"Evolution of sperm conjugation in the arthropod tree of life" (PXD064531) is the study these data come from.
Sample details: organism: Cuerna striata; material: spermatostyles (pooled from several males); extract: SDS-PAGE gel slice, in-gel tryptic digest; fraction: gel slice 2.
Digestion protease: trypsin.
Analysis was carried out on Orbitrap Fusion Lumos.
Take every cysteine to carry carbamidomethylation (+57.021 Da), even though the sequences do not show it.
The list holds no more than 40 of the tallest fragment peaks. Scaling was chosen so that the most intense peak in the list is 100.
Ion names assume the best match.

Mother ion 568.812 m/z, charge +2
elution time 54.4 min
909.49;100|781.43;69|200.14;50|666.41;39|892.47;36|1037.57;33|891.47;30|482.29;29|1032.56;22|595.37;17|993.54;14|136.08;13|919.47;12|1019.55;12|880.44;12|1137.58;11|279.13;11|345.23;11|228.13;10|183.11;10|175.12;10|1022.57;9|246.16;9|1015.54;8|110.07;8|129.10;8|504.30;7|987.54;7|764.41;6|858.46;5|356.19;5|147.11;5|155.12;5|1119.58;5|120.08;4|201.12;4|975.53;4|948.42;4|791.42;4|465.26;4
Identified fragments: y1 175.12, a2 200.14, b2 228.13, y2 246.16, y3 345.23, b3 356.19, y4-NH3 465.26, y4 482.29, y5 595.37, y6 666.41, y7-NH3 764.41, y7 781.43, b8 891.47, y8-NH3 892.47, y8 909.49, y9 1022.57
Candidate: NLQDALHVAR
Estimated confidence: 99%
Could also be: -
Modifications: none | Formula: C48H81N17O15 | Monoisotopic mass: 1135.6098 Da | Explained intensity: 65% | Residues the ladder does not order: none